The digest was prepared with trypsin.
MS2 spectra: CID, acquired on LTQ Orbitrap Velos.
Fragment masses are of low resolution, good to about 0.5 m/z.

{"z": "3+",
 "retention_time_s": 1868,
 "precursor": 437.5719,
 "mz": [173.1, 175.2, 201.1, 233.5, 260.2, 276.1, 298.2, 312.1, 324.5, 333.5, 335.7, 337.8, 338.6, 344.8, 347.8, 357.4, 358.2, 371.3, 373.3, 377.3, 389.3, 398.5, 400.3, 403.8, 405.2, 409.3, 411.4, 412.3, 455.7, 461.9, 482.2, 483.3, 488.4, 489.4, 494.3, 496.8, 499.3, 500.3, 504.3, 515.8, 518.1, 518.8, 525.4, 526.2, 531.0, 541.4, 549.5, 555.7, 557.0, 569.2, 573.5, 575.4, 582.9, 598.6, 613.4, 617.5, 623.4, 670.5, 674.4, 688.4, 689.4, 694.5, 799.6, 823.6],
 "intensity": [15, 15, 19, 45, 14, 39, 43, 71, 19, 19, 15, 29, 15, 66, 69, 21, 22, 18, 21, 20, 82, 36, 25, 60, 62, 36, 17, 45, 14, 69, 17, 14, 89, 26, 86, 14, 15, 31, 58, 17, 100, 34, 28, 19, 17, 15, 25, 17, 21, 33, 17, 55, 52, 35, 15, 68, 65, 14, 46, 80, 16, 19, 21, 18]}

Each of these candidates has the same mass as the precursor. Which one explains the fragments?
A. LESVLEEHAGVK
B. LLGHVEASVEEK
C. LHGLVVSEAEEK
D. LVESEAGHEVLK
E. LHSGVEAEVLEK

E, i.e. LHSGVEAEVLEK. Matched b and y ions by option: 2 for A, 7 for B, 6 for C, 8 for D and 19 for E.

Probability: 99%
Identified fragments: y4 (488.4), b5 (494.3), y3 (389.3), y6 (688.4), b6^2 (312.1), b9^2 (461.9), b7^2 (347.8), y5 (617.5), y6^2 (344.8), b6 (623.4), b11^2 (582.9), b8^2 (412.3), y2 (276.1), y7^2 (409.3), y4+i (489.4), y11^3 or y7-H2O^2 (400.3), b7 (694.5), y3-H2O (371.3), y10^2 (531.0), y6+i (689.4)